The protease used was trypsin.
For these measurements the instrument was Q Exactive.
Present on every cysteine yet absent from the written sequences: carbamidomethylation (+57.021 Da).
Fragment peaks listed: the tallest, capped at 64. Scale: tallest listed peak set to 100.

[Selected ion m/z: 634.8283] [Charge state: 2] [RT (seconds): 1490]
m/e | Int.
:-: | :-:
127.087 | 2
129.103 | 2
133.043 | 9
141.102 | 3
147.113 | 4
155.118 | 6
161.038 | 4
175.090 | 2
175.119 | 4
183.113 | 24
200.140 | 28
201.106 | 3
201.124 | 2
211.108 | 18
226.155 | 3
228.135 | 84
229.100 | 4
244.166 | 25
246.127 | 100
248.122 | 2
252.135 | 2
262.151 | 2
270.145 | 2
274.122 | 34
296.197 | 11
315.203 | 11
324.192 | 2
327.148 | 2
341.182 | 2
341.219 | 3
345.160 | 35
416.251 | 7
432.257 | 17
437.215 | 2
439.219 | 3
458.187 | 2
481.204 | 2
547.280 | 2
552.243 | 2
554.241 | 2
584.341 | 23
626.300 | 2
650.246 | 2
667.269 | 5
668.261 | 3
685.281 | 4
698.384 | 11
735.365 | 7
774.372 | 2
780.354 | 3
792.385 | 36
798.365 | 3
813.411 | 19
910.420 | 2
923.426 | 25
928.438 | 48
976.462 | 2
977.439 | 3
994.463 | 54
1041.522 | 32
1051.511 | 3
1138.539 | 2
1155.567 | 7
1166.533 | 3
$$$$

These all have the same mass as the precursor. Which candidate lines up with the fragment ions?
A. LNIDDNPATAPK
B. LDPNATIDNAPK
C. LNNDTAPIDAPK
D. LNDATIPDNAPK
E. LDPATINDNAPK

Answer: A

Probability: 0.99
Fragment ions: y1-H2O (129.103), y1 (147.113), a2 (200.140), b2-NH3 (211.108), y2-H2O (226.155), b2 (228.135), y2 (244.166), internal PAT-H2O (252.135), internal PAT (270.145), y3 (315.203), b3-NH3 (324.192), y7-NH3++ (341.182), b3 (341.219), y4 (416.251), b4-NH3 (439.219), internal NIDD (458.187), b5-NH3 (554.241), y6 (584.341), y7 (698.384), y8 (813.411), y9-H2O (910.420), y9 (928.438), y10 (1041.522), y11-NH3 (1138.539), y11 (1155.567)
Another precursor seems to contribute: CIAMGTSDGLSR [z=2] - y1 (175.119), y2 (262.151), b2 (274.122), b3 (345.160), y4 (432.257), y5 (547.280), y7 (735.365), y8 (792.385), y9 (923.426), y10 (994.463)